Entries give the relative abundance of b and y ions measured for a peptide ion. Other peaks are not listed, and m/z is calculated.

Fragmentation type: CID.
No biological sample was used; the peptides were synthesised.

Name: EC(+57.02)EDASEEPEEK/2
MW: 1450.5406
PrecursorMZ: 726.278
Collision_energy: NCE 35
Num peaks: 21
276.155 5 y2
290.081 3 b2
405.198 3 y3
419.123 1 b3
502.251 100 y4
517.220 11 y9 2+
534.150 5 b4
581.741 2 y10 2+
605.187 7 b5
631.293 45 y5
661.756 4 y11 2+
692.219 4 b6
760.336 24 y6
821.262 5 b7
847.368 54 y7
918.405 14 y8
950.304 14 b8
1033.432 13 y9
1162.475 11 y10
1176.400 2 b10
1305.442 2 b11

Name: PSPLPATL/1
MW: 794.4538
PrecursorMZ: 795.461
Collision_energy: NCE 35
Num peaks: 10
233.150 3 y2
282.145 2 b3
395.229 22 b4
401.239 85 y4
492.282 3 b5
514.324 2 y5
563.319 14 b6
611.376 100 y6
664.366 29 b7
698.408 7 y7

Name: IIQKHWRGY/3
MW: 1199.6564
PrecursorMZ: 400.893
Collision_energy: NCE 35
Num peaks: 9
227.175 8 b2
239.103 5 y2
242.168 2 b4 2+
359.675 18 y5 2+
423.722 6 y6 2+
487.751 71 y7 2+
544.293 100 y8 2+
581.283 7 y4
718.342 9 y5

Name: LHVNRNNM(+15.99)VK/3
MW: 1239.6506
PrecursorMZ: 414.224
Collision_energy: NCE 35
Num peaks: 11
147.113 2 y1
251.150 22 b2
310.685 2 b5 2+
350.219 3 b3
393.217 42 y3
446.227 8 y7 2+
464.262 11 b4
495.761 100 y8 2+
498.246 7 b8 2+
547.780 4 b9 2+
564.291 27 y9 2+

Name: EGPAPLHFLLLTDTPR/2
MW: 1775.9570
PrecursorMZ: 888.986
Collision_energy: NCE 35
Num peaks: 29
272.172 2 y2
355.161 2 b4
373.219 30 y3
464.777 2 y8 2+
488.246 5 y4
565.298 2 b6
589.294 18 y5
606.840 13 y10 2+
663.382 1 y11 2+
702.378 100 y6
702.880 18 b13 2+
711.909 39 y12 2+
753.404 3 b14 2+
795.954 15 y14 2+
801.930 1 b15 2+
815.462 24 y7
824.464 49 y15 2+
849.425 9 b8
928.546 28 y8
962.509 5 b9
1075.594 47 b10
1188.678 10 b11
1212.674 33 y10
1289.725 3 b12
1325.758 5 y11
1404.752 26 b13
1422.810 30 y12
1493.848 2 y13
1505.800 2 b14

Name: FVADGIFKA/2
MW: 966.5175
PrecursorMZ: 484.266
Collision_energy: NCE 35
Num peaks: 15
218.150 3 y2
247.144 31 b2
318.181 5 b3
365.218 7 y3
410.732 2 y8 2+
433.208 10 b4
439.742 26 b8 2+
478.302 1 y4
535.324 10 y5
603.314 10 b6
650.351 11 y6
721.388 100 y7
750.382 16 b7
820.456 3 y8
878.477 2 b8